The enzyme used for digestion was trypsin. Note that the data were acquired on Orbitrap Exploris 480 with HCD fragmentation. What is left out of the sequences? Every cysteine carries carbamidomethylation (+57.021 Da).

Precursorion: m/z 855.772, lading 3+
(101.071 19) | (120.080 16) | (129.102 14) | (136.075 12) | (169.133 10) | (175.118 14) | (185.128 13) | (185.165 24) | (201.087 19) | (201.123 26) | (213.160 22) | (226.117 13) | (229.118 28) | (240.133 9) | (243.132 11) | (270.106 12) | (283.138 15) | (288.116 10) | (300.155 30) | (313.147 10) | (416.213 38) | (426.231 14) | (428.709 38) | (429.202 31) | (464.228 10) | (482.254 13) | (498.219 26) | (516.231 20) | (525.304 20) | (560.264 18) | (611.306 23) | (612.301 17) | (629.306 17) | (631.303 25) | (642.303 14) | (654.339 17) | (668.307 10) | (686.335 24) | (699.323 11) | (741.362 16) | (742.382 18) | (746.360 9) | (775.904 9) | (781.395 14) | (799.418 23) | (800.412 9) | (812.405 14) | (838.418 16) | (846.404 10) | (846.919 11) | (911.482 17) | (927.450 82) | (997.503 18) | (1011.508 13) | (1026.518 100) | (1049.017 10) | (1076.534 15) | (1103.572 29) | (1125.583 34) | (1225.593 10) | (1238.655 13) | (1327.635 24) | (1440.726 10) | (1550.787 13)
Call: DIAESIGLSEPSGALVVAPQAGSPGDK, secure
Modifications: none
Elemental formula: C110H181N29O41
Calculated mass: 2564.2970 Da
Explained intensity: 67%
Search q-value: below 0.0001
Order taken from the database: D1-I2, S9-E10, P11-A14, P19-Q20, G22-S23, P24-K27
Marked peaks: 101.071 (imm Q), 129.102 (y1-H2O), 185.128 (internal IA), 185.165 (internal LV-CO), 201.087 (internal AE), 201.123 (a2), 213.160 (internal LV), 226.117 (internal PQ), 229.118 (b2), 270.106 (internal PGD), 288.116 (internal AES), 300.155 (b3), 313.147 (internal PSGA), 416.213 (y4), 426.231 (internal PSGAL), 428.709 (y9 2+), 429.202 (b4), 464.228 (y10 2+), 498.219 (b5-H2O), 516.231 (b5), 525.304 (internal PSGALV), 560.264 (y6), 611.306 (b6-H2O), 629.306 (b6), 631.303 (y7), 686.335 (b7), 775.904 (y17 2+), 799.418 (b8), 927.450 (y10), 1026.518 (y11), 1125.583 (y12), 1238.655 (y13), 1327.635 (b14), 1440.726 (b15)